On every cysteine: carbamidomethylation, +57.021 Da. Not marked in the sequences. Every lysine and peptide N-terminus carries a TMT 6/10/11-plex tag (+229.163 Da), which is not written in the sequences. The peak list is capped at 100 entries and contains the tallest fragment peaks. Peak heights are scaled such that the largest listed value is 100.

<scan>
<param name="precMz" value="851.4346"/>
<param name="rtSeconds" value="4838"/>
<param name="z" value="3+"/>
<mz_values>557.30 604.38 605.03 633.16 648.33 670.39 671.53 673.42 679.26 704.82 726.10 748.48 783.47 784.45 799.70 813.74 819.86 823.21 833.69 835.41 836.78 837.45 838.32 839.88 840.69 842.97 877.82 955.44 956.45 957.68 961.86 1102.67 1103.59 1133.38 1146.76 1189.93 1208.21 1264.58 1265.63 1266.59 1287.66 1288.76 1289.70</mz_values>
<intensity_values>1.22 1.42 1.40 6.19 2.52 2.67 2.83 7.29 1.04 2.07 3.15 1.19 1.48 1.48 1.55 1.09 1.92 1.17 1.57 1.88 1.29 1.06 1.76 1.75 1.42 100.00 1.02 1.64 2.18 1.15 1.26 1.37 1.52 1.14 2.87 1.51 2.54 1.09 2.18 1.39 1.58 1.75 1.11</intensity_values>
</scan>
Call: DVIILGDFGQGPDSNDYDILR picked at isotope +1, probability 0.55; else DVIILGDFGQ(+0.98)GPDSNDYDILR, probability 0.20; else DVIILGDFGQGPDSN(+0.98)DYDILR, probability 0.05
Protein: Endonuclease/exonuclease/phosphatase family domain-containing protein 1 (EEPD1, Q7L9B9) | Position in protein: 442-462 | Organism: Homo sapiens
Matched peaks, taking the likeliest candidate: {"633.16": "y11 2+", "670.39": "b4"}

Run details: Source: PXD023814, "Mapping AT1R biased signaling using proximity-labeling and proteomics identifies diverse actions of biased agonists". In terms of species, the sample is from Homo sapiens. Sample details: material: cells (streptavidin-enriched proximity-labeled proteins); genotype: doxycycline-inducible AT1R-APEX overexpression; extract: biotin-streptavidin enrichment; method: TMT multiplexed labeling, Orbitrap. For digestion, trypsin was used. Peptide fragmentation: CID. Expect fragment mass errors of up to 0.5 m/z.